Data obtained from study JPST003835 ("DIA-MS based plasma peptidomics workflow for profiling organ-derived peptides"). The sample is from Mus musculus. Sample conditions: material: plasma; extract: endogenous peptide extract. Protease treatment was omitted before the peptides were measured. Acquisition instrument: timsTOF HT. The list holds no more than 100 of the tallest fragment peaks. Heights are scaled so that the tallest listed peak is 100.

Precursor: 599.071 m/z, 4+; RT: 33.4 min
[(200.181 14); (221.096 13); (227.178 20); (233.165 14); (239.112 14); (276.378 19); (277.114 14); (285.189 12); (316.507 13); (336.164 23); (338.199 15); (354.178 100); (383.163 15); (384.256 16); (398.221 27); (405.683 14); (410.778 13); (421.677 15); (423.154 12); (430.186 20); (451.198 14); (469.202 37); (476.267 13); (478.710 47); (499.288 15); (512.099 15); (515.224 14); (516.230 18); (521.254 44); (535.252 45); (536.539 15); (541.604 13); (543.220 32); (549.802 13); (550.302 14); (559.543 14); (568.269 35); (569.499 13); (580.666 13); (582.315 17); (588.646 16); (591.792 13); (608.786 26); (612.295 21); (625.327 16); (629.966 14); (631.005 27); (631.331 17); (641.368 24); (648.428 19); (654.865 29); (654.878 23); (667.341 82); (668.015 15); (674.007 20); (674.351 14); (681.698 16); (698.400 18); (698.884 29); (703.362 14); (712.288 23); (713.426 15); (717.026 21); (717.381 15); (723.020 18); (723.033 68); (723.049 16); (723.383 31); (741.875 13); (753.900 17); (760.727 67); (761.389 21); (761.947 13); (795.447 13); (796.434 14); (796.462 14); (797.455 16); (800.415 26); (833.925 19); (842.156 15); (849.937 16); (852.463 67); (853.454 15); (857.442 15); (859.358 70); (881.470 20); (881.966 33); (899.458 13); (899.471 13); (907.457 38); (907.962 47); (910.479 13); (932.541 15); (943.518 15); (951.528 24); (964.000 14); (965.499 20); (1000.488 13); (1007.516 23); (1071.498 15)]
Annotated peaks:
m/z 227.178: b2
m/z 239.112: y2-18
m/z 336.164: y3-18
m/z 354.178: y3
m/z 398.221: y7(2+)
m/z 451.198: y4-18
m/z 469.202: y4
m/z 476.267: y9(2+)
m/z 543.220: int(FEEH)
m/z 549.802: y10(2+)
m/z 550.302: y10(2+) isotope
m/z 568.269: y5
m/z 591.792: b10(2+)
m/z 631.005: y17(3+)
m/z 654.865: y12(2+)
m/z 667.341: y6
m/z 674.007: y18(3+)
m/z 723.033: y19(3+)
m/z 753.900: y14-17(2+)
m/z 760.727: y20(3+)
m/z 795.447: y7
m/z 852.463: y8
m/z 881.470: y16(2+)
m/z 881.966: y16(2+) isotope
m/z 951.528: y9
Sequence: IIFEEHTQSPIFVGKVVDPTH
Probability correct: 0.50
Also possible: IIFEEHTQSPLFVGKVVDPTH, probability 0.50
Mass alone cannot separate the I and L versions.
Precursor neutral mass: 2392.255 Da